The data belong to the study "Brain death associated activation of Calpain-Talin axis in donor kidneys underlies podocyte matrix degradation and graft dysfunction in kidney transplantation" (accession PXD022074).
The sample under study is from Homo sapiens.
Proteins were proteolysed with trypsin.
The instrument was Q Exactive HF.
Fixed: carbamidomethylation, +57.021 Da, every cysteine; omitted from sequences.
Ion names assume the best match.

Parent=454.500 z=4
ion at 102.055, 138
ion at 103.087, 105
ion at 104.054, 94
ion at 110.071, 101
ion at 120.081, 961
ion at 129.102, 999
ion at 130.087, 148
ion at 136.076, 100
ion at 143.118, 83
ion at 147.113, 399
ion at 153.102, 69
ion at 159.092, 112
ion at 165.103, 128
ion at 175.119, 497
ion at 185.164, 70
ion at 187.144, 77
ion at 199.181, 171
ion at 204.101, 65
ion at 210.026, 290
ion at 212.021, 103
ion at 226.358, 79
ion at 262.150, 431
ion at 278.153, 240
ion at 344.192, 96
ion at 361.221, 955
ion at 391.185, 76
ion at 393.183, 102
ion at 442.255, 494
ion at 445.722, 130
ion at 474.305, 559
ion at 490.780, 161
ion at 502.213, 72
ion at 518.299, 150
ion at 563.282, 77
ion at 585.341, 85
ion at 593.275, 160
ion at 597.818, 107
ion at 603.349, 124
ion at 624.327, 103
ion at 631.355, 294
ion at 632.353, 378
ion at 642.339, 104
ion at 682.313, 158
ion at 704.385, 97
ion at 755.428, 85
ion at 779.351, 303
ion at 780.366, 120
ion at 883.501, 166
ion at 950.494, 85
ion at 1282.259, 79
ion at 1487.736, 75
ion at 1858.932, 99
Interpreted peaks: 175.119 -> y1 +R, 262.150 -> y2 +S, 361.221 -> y3 +V, 474.305 -> y4 +I, 603.349 -> y5 +E, 704.385 -> y6 +T, 883.501 -> b7, 442.255 -> b7 2+, 490.780 -> b8 2+ +P, 344.192 -> y3-NH3, 585.341 -> y5-H2O, 597.818 -> b10-H2O 2+, 102.055 -> imm. E, 104.054 -> imm. M
Peptide candidates:
1. LKERLDQPMTEIVSR (prob. 0.98)
Molecular formula: C77H135N23O25S | Calculated monoisotopic mass: 1813.9720 Da | Cleavages seen: 8 of 14 | From protein: Ubiquitin-like modifier-activating enzyme 1 (UBA1, P22314) | Protein positions: 1007-1021 | Protein's organism: Homo sapiens